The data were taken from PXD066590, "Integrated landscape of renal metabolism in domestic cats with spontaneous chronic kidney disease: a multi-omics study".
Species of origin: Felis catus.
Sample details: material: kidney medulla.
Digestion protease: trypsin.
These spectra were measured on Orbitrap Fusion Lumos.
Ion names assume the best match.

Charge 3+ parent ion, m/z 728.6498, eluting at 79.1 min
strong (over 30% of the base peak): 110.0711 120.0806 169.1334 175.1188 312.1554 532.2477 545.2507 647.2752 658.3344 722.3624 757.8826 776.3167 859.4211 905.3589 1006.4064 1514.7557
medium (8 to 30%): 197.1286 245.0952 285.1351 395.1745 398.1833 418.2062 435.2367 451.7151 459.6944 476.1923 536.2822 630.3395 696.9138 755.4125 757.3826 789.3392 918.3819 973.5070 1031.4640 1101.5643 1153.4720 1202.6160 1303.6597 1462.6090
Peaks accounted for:
175.1188 y1
418.2062 y3
532.2477 y4
647.2752 y5
776.3167 y6
905.3589 y7
1006.4064 y8
1153.4720 y9
658.3344 b5
451.7151 b7++
1031.4640 b8
1462.6090 y12-CH4SO
630.3395 a5
245.0952 internal PM[Oxidation]
285.1351 internal HF
398.1833 internal PYH
545.2507 internal PYHF
789.3392 internal PYHFPM[Oxidation]
110.0711 Imm-H
120.0806 Imm-F
Rank 1: IPYHFPM[Oxidation]EFTEEDNQDR
ID confidence: 0.95
Other candidates: n/a
Chemical formula: C96H134N24O33S; Precursor mass error: +0.5 ppm; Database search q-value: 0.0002; From protein: Clusterin (CLU, A0ABI7ZKA1); Position in protein: 275-291; Organism: Felis catus; Residues the ladder does not order: I1-F5, P6-M7, Q15-D16